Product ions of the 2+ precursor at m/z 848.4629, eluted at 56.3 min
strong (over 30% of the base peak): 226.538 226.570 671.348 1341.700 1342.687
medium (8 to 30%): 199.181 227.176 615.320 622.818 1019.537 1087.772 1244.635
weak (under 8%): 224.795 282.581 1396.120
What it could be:
1. ILQPPQLQYGQGTPR | 90%
Intensity explained: 60%
Bonds covered: 5 of 14
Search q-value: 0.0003
Labelled peaks:
615.320  y6
1019.537  y9
1244.635  y11
622.818  y11++
1341.700  y12
671.348  y12++
227.176  b2
199.181  a2

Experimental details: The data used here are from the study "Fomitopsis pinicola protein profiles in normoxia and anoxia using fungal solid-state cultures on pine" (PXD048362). The specimen is from Fomitopsis pinicola. Digestion was done with trypsin. Note that the instrument was Orbitrap Exploris 480.